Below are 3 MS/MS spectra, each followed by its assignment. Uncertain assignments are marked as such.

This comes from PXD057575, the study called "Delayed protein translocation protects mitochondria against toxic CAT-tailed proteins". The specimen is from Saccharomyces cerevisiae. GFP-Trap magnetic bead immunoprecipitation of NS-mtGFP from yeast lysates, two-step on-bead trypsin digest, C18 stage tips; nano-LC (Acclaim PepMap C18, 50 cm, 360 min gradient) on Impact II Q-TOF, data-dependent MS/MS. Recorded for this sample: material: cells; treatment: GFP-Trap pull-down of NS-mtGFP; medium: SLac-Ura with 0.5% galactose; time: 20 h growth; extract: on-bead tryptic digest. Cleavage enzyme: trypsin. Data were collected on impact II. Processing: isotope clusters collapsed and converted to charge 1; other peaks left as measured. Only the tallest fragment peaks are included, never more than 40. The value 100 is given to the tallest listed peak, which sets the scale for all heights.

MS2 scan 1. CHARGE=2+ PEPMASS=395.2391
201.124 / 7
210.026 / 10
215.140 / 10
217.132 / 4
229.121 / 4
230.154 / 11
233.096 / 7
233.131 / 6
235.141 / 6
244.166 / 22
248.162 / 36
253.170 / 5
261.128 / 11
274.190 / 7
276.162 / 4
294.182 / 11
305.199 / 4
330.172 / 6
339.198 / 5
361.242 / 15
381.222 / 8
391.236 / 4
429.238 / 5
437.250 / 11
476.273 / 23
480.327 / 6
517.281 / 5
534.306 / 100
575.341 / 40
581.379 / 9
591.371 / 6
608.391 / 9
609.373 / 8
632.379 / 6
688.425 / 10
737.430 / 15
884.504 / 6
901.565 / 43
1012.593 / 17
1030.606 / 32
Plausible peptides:
1. TLVDITK (possible, 45%)
2. TIVDLTK (possible, 45%)
The sequence fits with Ile and with Leu.
Fragment annotation under the best match:
mz,ion
215.14,b2
230.15,y2-18
248.16,y2
361.24,y3
429.24,b4
476.27,y4
575.34,y5
688.43,y6

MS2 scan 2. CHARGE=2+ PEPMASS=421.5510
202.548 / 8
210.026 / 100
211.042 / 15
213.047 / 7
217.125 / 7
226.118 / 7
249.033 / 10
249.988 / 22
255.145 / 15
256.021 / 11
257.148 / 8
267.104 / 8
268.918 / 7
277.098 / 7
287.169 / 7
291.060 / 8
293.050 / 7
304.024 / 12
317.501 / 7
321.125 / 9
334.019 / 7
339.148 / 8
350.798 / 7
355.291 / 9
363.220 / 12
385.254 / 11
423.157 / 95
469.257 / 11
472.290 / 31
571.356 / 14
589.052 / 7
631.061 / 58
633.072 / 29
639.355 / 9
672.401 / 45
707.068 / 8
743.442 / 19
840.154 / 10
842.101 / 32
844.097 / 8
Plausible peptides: no reliable match

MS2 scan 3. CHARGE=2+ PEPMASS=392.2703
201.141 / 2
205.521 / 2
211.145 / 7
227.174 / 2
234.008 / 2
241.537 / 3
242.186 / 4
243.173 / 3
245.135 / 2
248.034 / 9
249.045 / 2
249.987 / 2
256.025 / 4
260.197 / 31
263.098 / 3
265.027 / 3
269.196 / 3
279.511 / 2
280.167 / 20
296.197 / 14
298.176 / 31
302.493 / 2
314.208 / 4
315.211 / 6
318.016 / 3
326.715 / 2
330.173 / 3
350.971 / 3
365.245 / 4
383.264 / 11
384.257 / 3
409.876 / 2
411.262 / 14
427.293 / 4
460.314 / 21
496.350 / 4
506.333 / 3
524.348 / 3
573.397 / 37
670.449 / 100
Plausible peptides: no peptide assigned